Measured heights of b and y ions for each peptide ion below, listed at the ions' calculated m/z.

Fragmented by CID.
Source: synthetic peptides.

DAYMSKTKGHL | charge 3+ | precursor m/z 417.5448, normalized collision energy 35
(187.07) 10 "b2";
(278.17) 1 "y5 2+";
(326.18) 2 "y3";
(342.21) 2 "y6 2+";
(350.13) 5 "b3";
(385.73) 18 "y7 2+";
(399.18) 1 "b7 2+";
(451.25) 57 "y8 2+";
(532.78) 100 "y9 2+";
(555.32) 2 "y5";
(560.27) 17 "b10 2+";
(568.21) 6 "b5";
(770.45) 4 "y7"

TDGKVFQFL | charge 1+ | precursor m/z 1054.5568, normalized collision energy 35
(402.20) 7 "b4";
(501.27) 29 "b5";
(648.34) 37 "b6";
(653.37) 2 "y5";
(776.39) 44 "b7";
(781.46) 2 "y6";
(838.48) 65 "y7";
(923.46) 100 "b8"

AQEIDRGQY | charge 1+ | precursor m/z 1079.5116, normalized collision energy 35
(329.15) 5 "b3";
(442.23) 6 "b4";
(523.26) 100 "y4";
(557.26) 5 "b5";
(638.29) 8 "y5";
(713.36) 45 "b6";
(751.37) 57 "y6";
(770.38) 11 "b7";
(880.42) 9 "y7";
(898.44) 31 "b8";
(1008.47) 2 "y8"

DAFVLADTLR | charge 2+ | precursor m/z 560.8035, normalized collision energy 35
(175.12) 2 "y1";
(187.07) 2 "b2";
(288.20) 5 "y2";
(334.14) 33 "b3";
(389.25) 7 "y3";
(433.21) 50 "b4";
(467.77) 32 "y8 2+";
(503.29) 3 "y9 2+";
(504.28) 34 "y4";
(546.29) 38 "b5";
(575.31) 61 "y5";
(617.33) 22 "b6";
(688.40) 100 "y6";
(732.36) 5 "b7";
(787.47) 43 "y7";
(833.40) 5 "b8";
(934.54) 7 "y8";
(946.49) 4 "b9"

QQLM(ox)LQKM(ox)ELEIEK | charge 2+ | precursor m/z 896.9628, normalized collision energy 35
(276.16) 7 "y2";
(389.24) 27 "y3";
(518.28) 20 "y4";
(630.33) 7 "b5";
(631.37) 27 "y5";
(638.84) 7 "y10 2+";
(712.36) 13 "y11 2+";
(758.39) 13 "b6";
(759.39) 20 "b12 2+";
(760.41) 20 "y6";
(768.90) 27 "y12 2+";
(823.91) 100 "b13 2+";
(832.93) 67 "y13 2+";
(907.44) 13 "y7";
(1035.54) 27 "y8";
(1162.56) 7 "b9";
(1163.60) 27 "y9";
(1275.64) 7 "b10";
(1276.68) 20 "y10";
(1404.69) 13 "b11";
(1517.77) 7 "b12";
(1536.80) 7 "y12"

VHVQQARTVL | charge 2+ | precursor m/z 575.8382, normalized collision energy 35
(237.13) 31 "b2";
(336.20) 22 "b3";
(344.21) 1 "y6 2+";
(410.23) 5 "b7 2+";
(460.76) 38 "b8 2+";
(464.26) 4 "b4";
(488.32) 15 "y4";
(510.29) 100 "b9 2+";
(526.30) 33 "y9 2+";
(559.36) 12 "y5";
(592.32) 4 "b5";
(663.36) 4 "b6";
(687.41) 10 "y6";
(815.47) 35 "y7";
(819.46) 4 "b7";
(914.54) 55 "y8";
(920.51) 2 "b8"

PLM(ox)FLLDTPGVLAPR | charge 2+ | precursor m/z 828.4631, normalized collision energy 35
(272.17) 4 "y2";
(343.21) 8 "y3";
(355.22) 2 "y7 2+";
(358.18) 5 "b3";
(405.75) 1 "y8 2+";
(456.29) 10 "y4";
(463.26) 2 "y9 2+";
(505.25) 8 "b4";
(519.80) 1 "y10 2+";
(555.36) 8 "y5";
(612.38) 7 "y6";
(618.33) 22 "b5";
(649.88) 1 "y12 2+";
(709.44) 36 "y7";
(723.39) 11 "y13 2+";
(731.42) 22 "b6";
(810.48) 100 "y8";
(846.44) 10 "b7";
(925.51) 43 "y9";
(947.49) 18 "b8";
(1038.59) 31 "y10";
(1044.54) 3 "b9";
(1101.56) 7 "b10";
(1151.68) 9 "y11";
(1200.63) 11 "b11";
(1298.75) 8 "y12";
(1313.72) 5 "b12";
(1384.75) 7 "b13";
(1445.78) 3 "y13";
(1481.81) 2 "b14"

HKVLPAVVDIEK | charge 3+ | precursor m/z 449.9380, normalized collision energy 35
(147.11) 3 "y1";
(183.12) 2 "b3 2+";
(239.66) 4 "b4 2+";
(266.16) 2 "b2";
(276.16) 3 "y2";
(288.19) 13 "b5 2+";
(302.17) 11 "y5 2+";
(323.71) 47 "b6 2+";
(351.71) 11 "y6 2+";
(365.23) 2 "b3";
(373.24) 100 "b7 2+";
(389.24) 18 "y3";
(422.77) 18 "b8 2+";
(435.75) 54 "y8 2+";
(478.31) 18 "b4";
(480.29) 23 "b9 2+";
(504.27) 37 "y4";
(536.83) 6 "b10 2+";
(601.35) 11 "b11 2+";
(603.33) 76 "y5";
(605.87) 3 "y11 2+";
(646.40) 14 "b6";
(702.40) 34 "y6";
(745.47) 12 "b7";
(773.44) 15 "y7";
(870.49) 3 "y8"

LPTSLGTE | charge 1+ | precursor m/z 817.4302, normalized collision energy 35
(249.11) 1 "y2";
(306.13) 17 "y3";
(312.19) 11 "b3";
(399.22) 43 "b4";
(419.21) 17 "y4";
(506.25) 37 "y5";
(512.31) 98 "b5";
(569.33) 32 "b6";
(607.29) 20 "y6";
(670.38) 68 "b7";
(704.35) 100 "y7"

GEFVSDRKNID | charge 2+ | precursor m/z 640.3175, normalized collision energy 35
(187.07) 3 "b2";
(247.13) 7 "y2";
(334.14) 35 "b3";
(361.17) 2 "y3";
(424.22) 7 "y7 2+";
(433.21) 12 "b4";
(460.24) 4 "b8 2+";
(473.75) 15 "y8 2+";
(489.27) 7 "y4";
(517.26) 34 "b9 2+";
(520.24) 5 "b5";
(547.29) 100 "y9 2+";
(573.80) 74 "b10 2+";
(645.37) 13 "y5";
(760.39) 14 "y6";
(791.37) 9 "b7";
(847.43) 59 "y7";
(919.46) 26 "b8";
(946.50) 15 "y8";
(1033.51) 4 "b9";
(1093.56) 6 "y9"

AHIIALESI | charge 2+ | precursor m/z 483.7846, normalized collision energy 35
(209.10) 2 "b2";
(219.13) 56 "y2";
(322.19) 3 "b3";
(348.18) 35 "y3";
(374.72) 5 "b7 2+";
(418.24) 32 "b8 2+";
(435.27) 11 "b4";
(461.26) 16 "y4";
(506.31) 13 "b5";
(532.30) 8 "y5";
(619.39) 69 "b6";
(645.38) 2 "y6";
(748.44) 100 "b7";
(835.47) 52 "b8"